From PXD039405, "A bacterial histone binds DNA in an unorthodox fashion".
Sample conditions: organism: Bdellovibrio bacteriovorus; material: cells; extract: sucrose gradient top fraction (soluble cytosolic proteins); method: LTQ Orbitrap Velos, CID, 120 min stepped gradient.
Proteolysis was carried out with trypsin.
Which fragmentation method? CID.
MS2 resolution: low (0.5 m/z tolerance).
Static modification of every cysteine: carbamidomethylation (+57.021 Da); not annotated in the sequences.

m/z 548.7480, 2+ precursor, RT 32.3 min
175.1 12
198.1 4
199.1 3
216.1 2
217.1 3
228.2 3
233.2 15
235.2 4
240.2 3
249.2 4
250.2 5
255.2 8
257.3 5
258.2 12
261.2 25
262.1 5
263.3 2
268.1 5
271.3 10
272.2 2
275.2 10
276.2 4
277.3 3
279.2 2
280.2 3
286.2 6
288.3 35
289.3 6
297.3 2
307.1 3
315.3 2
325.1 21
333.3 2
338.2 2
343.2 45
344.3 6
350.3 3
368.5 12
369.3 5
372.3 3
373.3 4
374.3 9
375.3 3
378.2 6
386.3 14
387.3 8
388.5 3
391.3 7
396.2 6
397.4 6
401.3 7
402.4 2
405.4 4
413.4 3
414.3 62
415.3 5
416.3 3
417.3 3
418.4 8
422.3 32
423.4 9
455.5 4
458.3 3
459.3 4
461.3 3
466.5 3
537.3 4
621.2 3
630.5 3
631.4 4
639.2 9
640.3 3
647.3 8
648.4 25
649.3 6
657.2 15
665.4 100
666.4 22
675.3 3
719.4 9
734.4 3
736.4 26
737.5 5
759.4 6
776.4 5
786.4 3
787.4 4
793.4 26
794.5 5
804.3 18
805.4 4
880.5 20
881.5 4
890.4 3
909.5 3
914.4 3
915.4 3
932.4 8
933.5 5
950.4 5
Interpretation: ESSGAQDFQK (0.99)
Elemental formula: C45H69N13O19
Precursor mass error: -1.7 ppm
Matched intensity: 55%
From protein: Transcription-repair-coupling factor (mfd, A0A161PEW2)
Position in protein: 495-504
Precursor neutral mass: 1095.481 Da
Matched peaks:
y5 665.4
b5-H2O 414.3
b4-H2O 343.2
y3 422.3
y7 793.4
y6 736.4
y5-NH3 648.4
y5 iso1 666.4
y8 880.5
b8-H2O 804.3
b7-H2O 657.2
y2-NH3 258.2
y2 275.2
y3 iso1 423.4
y6-NH3 719.4
b9-H2O 932.4
b3-H2O 286.2
y5-NH3 iso1 649.3
b5-H2O iso1 415.3
y2-H2O 257.3
y6 iso1 737.5
y7-NH3 776.4
y7 iso1 794.5
b9 950.4
y4 537.3
y8 iso1 881.5
b2 217.1
b7 675.3